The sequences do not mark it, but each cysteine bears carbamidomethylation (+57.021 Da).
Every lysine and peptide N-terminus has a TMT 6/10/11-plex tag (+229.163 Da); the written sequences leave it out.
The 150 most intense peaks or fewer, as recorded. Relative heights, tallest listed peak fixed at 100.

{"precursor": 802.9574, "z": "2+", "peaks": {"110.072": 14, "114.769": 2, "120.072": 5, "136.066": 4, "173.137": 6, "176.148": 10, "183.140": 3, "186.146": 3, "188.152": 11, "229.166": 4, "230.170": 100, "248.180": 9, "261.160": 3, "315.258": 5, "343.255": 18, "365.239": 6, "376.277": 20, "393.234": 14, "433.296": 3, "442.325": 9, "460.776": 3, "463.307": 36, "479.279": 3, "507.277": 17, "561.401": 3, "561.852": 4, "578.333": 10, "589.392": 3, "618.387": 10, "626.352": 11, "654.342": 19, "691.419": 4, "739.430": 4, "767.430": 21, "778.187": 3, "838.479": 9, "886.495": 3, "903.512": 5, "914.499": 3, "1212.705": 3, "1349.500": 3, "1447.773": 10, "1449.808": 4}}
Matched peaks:
230.170,tag ion
365.239,a1
376.277,y1
393.234,b1
463.307,y2
479.279,a2
507.277,b2
578.333,y3
626.352,a3
654.342,b3
691.419,y4
739.430,a4
767.430,b4
914.499,b5
Peptide call: YNFLFLDSK (confidence 99%)
Elemental formula: C72[13C]8H119N13[15N]2O19 | Error: -0.8 ppm | Organism: Homo sapiens | Order taken from the database: none

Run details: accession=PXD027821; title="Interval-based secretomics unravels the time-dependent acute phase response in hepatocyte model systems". The biological source of the sample is Homo sapiens. Secretomes dried, processed by SP3, digested with trypsin/LysC, TMT-labelled, pooled, high-pH reversed-phase fractionated into 8 fractions; nanoLC C18 50 cm, DDA on Q Exactive Plus or Orbitrap Fusion Lumos. The sample: material: secretome (cell culture supernatant). The protease used was trypsin.